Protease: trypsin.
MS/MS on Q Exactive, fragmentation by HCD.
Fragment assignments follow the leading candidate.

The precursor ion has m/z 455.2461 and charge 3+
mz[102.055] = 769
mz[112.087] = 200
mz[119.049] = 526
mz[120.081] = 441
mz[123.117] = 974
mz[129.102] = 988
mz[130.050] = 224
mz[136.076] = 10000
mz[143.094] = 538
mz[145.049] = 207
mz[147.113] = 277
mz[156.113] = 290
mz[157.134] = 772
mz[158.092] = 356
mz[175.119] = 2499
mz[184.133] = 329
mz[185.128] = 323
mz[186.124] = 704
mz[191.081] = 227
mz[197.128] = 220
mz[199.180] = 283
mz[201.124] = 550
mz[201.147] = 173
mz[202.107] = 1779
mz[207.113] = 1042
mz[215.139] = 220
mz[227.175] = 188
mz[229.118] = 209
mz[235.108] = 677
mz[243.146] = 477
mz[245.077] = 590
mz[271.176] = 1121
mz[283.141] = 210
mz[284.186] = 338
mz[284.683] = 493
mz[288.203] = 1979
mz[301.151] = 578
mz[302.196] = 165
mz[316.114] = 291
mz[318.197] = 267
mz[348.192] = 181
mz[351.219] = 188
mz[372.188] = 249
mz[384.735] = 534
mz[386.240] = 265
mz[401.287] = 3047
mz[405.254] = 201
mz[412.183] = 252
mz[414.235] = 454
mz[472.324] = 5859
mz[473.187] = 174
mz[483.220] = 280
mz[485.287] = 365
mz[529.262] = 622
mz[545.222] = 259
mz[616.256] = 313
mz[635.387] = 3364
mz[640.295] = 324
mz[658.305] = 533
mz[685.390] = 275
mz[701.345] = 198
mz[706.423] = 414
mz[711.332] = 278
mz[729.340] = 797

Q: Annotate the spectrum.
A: imm E = 102.055, imm R-NH3 = 112.087, imm Y = 136.076, int(AI-CO) = 157.134, y1-NH3+ = 158.092, y1+ = 175.119, int(AI) = 185.128, b2+ = 186.124, int(IL-CO) = 199.180, int(DI-CO) = 201.124, y3++ = 201.147, int(AY-CO) = 207.113, int(IL) = 227.175, int(DI) = 229.118, int(AY) = 235.108, int(DE) = 245.077, y2-NH3+ = 271.176, b3-H2O+ = 283.141, y2+ = 288.203, b3+ = 301.151, int(DEA) = 316.114, y5++ = 318.197, int(YAI) = 348.192, a4+ = 386.240, y3+ = 401.287, b4+ = 414.235, y4+ = 472.324, int(DIDE) = 473.187, b5+ = 529.262, y5+ = 635.387, b6-H2O+ = 640.295, b6+ = 658.305, a7+ = 701.345, y6+ = 706.423, b7-H2O+ = 711.332, b7+ = 729.340

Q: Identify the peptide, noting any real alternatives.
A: GKDIDEAYAILR [99%]

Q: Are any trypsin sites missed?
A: Missed cleavage count: 1; located after K2.

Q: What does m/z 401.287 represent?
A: The m/z 401.287 peak is y3+, meaning the last 3 residues (ILR), charge 1+.

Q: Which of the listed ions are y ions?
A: y1, y2, y3, y4, y5 and y6.